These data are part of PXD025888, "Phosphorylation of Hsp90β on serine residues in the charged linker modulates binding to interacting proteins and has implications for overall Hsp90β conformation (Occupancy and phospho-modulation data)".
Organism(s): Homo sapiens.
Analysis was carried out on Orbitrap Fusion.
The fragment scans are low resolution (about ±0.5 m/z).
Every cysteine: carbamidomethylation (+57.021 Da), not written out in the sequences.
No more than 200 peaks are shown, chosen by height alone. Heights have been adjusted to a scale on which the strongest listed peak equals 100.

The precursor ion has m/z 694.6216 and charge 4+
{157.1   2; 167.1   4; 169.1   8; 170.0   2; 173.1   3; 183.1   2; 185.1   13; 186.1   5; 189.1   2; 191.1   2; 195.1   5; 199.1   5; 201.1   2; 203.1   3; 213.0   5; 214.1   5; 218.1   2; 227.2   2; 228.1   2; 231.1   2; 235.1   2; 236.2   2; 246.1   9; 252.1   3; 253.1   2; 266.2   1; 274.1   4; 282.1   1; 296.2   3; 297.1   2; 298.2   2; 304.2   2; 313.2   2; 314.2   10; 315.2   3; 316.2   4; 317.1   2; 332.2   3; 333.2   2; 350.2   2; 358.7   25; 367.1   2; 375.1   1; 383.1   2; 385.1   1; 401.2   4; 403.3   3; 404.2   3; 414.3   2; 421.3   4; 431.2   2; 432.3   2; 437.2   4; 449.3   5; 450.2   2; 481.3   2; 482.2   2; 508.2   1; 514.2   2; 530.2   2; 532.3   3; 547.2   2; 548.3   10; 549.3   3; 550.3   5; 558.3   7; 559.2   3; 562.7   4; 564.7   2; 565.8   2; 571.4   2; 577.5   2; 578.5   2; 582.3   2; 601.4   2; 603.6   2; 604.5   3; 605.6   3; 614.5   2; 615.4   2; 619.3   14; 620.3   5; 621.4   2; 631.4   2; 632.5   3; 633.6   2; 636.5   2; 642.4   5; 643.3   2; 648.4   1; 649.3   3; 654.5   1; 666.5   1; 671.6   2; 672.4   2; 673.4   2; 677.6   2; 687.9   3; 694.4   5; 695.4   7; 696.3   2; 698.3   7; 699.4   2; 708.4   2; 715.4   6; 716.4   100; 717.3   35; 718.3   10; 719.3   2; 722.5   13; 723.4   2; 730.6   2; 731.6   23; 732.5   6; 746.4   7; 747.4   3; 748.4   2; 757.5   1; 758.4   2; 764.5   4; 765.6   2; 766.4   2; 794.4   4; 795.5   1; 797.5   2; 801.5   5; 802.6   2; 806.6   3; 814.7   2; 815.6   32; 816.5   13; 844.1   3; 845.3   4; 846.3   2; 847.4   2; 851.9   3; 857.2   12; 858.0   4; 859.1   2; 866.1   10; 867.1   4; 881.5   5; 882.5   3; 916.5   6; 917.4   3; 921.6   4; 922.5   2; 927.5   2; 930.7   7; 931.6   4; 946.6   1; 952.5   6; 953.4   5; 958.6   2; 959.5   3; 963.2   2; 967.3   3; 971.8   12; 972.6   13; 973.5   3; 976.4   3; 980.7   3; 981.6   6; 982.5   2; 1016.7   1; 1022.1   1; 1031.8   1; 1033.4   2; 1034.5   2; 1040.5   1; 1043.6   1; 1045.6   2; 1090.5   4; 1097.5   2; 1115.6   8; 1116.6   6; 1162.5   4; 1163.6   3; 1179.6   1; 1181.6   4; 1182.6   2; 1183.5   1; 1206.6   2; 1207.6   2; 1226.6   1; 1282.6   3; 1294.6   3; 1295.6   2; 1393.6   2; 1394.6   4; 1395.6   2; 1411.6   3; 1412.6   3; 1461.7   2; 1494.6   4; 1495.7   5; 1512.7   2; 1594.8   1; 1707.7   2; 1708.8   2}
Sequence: K(+8)VNVTVDYIR(+10)PASPATETVPAFSER(+10) (confidence 99%)
Modified residues: a heavy SILAC label on K1, a heavy SILAC label on R10 and a heavy SILAC label on R25; Error: -0.9 ppm; Explained intensity: 41%; Backbone bonds with an ion: 15 of 24; Species: Homo sapiens
Ions assigned: 185.1 [y1], 218.1 [b2-H2O], 296.2 [y2-H2O], 314.2 [y2], 332.2 [b3-H2O], 350.2 [b3], 358.7 [y6++], 401.2 [y3], 449.3 [b4], 548.3 [y4], 549.3 [y4 isotope], 550.3 [b5], 619.3 [y5], 620.3 [y5 isotope], 687.9 [b12++], 716.4 [y6], 717.3 [y6 isotope], 722.5 [b13-H2O++], 731.6 [b13++], 746.4 [b7-H2O], 764.5 [b7], 765.6 [b7 isotope], 815.6 [b15++ or y7], 857.2 [b16-H2O++], 866.1 [b16++], 916.5 [y8], 917.4 [y8 isotope], 1045.6 [y9], 1206.6 [b10]